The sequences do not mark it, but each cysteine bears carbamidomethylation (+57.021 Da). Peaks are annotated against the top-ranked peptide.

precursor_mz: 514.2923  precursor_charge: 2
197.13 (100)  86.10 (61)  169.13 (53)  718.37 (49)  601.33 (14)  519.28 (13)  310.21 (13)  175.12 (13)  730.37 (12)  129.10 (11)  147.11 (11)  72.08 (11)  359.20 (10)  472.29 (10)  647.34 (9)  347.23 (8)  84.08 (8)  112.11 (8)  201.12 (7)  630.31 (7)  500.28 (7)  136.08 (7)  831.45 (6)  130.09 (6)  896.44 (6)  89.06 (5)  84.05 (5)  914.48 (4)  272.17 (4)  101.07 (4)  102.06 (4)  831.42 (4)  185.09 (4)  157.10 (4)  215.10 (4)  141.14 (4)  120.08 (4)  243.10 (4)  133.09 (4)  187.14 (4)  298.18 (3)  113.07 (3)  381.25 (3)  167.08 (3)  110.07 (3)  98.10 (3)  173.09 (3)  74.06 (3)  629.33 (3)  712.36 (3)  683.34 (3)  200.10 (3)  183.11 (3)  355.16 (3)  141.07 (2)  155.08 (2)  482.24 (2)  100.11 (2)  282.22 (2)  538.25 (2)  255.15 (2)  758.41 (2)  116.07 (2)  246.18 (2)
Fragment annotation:
* 147.11 = y1
* 246.18 = y2
* 347.23 = y3
* 519.28 = y5
* 647.34 = y6
* 718.37 = y7
* 831.45 = y8
* 197.13 = b2
* 310.21 = b3
* 381.25 = b4
* 129.10 = y1-H2O
* 130.09 = y1-NH3
* 629.33 = y6-H2O
* 630.31 = y6-NH3
* 112.11 = a1
* 169.13 = a2
* 282.22 = a3
* 183.11 = internal TV-H2O
* 200.10 = internal AQ
* 201.12 = internal TV
* 72.08 = V immonium
* 74.06 = T immonium
* 84.05 = Q-NH3 immonium
* 84.08 = K-NH3 immonium
* 86.10 = L/I immonium
* 101.07 = Q immonium
Interpretation: (+26.02)-LGIAQGDTVK
Estimated probability: 0.80
Next best: -

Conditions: Protease: trypsin. The experiment used Q Exactive as its mass spectrometer. Fragment m/z values are singly charged equivalents where a charge could be assigned, and as recorded otherwise.